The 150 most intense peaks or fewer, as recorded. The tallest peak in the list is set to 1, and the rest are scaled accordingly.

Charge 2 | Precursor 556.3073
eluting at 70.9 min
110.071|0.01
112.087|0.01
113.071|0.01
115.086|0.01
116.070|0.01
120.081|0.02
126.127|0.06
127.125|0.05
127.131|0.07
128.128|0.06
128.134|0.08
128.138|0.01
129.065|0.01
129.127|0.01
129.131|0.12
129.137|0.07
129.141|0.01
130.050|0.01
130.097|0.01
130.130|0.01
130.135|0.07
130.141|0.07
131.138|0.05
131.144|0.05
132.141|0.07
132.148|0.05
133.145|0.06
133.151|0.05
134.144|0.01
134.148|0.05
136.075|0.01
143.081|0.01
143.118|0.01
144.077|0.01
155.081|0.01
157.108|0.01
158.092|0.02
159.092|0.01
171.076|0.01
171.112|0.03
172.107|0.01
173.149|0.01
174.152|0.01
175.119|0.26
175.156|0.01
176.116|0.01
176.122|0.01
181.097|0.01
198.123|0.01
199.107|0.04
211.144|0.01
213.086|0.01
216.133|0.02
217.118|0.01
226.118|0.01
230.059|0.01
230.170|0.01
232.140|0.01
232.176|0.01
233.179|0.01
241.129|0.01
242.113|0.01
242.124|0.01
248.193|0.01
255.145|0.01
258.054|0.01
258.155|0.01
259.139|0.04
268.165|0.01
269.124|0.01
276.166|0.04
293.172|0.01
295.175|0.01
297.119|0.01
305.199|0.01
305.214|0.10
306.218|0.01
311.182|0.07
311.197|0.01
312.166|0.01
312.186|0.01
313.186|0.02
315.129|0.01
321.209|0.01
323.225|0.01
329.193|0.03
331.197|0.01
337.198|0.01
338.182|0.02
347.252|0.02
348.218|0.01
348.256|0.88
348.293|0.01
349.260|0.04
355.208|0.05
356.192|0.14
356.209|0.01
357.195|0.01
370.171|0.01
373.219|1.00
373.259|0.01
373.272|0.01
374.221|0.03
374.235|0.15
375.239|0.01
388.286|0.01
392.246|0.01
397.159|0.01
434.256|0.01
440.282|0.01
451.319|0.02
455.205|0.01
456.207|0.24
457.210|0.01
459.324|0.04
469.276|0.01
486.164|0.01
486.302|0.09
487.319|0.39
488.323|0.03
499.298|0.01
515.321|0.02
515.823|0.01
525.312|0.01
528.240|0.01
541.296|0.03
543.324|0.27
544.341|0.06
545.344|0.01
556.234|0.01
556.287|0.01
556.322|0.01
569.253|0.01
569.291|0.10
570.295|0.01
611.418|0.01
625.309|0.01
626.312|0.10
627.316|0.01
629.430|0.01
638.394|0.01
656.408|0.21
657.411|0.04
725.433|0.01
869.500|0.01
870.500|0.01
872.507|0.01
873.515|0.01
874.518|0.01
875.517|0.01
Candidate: [TMTpro]-C[Trioxidation]LGIPTR
Conf.: probable
Competing matches: none close
Mods: a TMTpro tag on the N-terminus and trioxidation on C1
Elemental formula: C40[13C]7H83N11[15N]2O15S
Calculated monoisotopic mass: 1110.6028 Da
Share of listed intensity explained: 64%
Bond coverage: 6 of 6
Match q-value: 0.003
Residues the ladder does not order: none
Peak assignments: y1 175.119; y2 276.166; y3 373.219; y4 486.302; y5 543.324; y6 656.408; b1 456.207; b2 569.291; b3 626.312; y1-H2O 157.108; y1-NH3 158.092; y2-H2O 258.155; y2-NH3 259.139; y3-H2O 355.208; y3-NH3 356.192; y4-NH3 469.276; y5-H2O 525.312; y6-H2O 638.394; a2 541.296; int. LG-CO 143.118; int. LG 171.112; int. PT-H2O 181.097; int. PT 199.107; int. IP 211.144; int. GIP 268.165; immonium R-NH3 112.087; cleaved tag 305.214; tag reporter 126.127; tag reporter 127.125; tag reporter 127.131; tag reporter 128.128; tag reporter 128.134; tag reporter 128.138; tag reporter 129.127; tag reporter 129.131; tag reporter 129.137; tag reporter 129.141; tag reporter 130.130; tag reporter 130.135; tag reporter 130.141; tag reporter 131.138; tag reporter 131.144; tag reporter 132.141; tag reporter 132.148; tag reporter 133.145; tag reporter 133.151; tag reporter 134.144; tag reporter 134.148; y1+i 176.122; cleaved tag+i 306.218; y3-H2O+i 356.209; y3-NH3+i 357.195; y3+i 374.221; b1+i 457.210; b2+i 570.295; b3+i 627.316; y6+i 657.411

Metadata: Sample from Homo sapiens. Digestion was done with trypsin. The fragmentation method was HCD, and the measurements were made on Orbitrap Exploris 480.